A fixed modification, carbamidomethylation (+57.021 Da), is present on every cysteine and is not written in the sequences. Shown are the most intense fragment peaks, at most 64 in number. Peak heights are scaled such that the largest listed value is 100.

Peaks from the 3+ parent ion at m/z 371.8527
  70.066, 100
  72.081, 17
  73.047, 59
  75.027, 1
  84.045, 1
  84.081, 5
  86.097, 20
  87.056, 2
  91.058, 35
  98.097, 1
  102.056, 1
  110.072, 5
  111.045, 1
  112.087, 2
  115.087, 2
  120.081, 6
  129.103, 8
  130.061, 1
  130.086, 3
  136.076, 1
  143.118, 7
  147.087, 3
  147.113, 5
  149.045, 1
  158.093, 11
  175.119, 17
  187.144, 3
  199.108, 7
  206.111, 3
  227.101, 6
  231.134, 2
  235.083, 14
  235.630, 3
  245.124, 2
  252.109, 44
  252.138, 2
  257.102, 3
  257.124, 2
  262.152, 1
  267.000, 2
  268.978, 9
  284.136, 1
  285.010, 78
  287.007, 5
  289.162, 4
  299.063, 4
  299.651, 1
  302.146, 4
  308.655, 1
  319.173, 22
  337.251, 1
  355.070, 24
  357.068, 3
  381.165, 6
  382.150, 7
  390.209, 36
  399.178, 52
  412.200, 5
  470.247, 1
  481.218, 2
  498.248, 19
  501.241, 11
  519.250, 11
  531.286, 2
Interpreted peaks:
y(1): 175.119
y(2): 262.152
y(3): 319.173
y(4): 390.209
y(5): 519.250
y(6)^2: 308.655
b(2): 252.109
b(3): 399.178
b(4): 498.248
y(1)-17: 158.093
y(2)-17: 245.124
y(3)-17: 302.146
y(5)-18: 501.241
y(6)-18^2: 299.651
b(2)-17: 235.083
b(3)-18: 381.165
b(3)-17: 382.150
b(4)-17: 481.218
a(1): 87.056
PE-28 internal: 199.108
PE internal: 227.101
P immonium: 70.066
V immonium: 72.081
E-18 immonium: 84.045
E immonium: 102.056
H immonium: 110.072
R-17 immonium: 112.087
F immonium: 120.081
Shortlist:
1. NHFVPEAGSR (prob. 99%)
Modified residues: none
Theoretical neutral mass: 1112.5363 Da
Matched intensity: 57%
Bond coverage: 8 of 9
From protein: Collagen alpha-3(VI) chain (Col6a3, E9PWQ3)
Protein's organism: Mus musculus

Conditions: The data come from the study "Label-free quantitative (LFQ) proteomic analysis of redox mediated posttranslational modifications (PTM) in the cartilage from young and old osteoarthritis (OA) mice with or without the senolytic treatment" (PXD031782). The sample was obtained from Mus musculus. Conditions of this sample: strain: C57BL/6; material: knee joint cartilage; health: osteoarthritis (anterior cruciate ligament transection). Protease: trypsin. The instrument used was Q Exactive HF.